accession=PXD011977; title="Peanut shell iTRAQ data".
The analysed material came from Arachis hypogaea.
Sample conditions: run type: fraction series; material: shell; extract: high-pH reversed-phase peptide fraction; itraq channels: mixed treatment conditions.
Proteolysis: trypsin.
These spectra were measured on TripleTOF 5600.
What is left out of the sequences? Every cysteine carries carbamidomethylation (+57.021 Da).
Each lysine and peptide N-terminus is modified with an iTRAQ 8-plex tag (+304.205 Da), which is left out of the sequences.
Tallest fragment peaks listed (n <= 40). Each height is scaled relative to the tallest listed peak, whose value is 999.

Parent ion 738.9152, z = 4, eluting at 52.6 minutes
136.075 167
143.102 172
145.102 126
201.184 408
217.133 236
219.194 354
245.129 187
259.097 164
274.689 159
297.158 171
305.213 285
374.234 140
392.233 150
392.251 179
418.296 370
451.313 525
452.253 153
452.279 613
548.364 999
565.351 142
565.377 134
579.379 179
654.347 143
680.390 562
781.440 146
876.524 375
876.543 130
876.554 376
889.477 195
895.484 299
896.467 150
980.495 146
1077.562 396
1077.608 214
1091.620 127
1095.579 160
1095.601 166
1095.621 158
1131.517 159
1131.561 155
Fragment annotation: {"305.213": "tag ion", "451.313": "y1", "452.279": "b1", "579.379": "y2", "680.390": "b3", "781.440": "b4", "876.543": "y5", "895.484": "b5", "1077.608": "b7-H2O", "1091.620": "y7", "1095.601": "b7"}
Best match: FLDTNISIPFAGPALNTPSLQK
Match probability: 0.90
Molecular formula: C122[13C]14H218N32[15N]2O38; Precursor error: -9.0 ppm; Intensity explained: 32%; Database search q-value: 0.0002; Measured neutral mass: 2951.632 Da; Order not fixed by the main ion series: L2-D3, I6-S7, I8-L15, N16-T17, P18-L20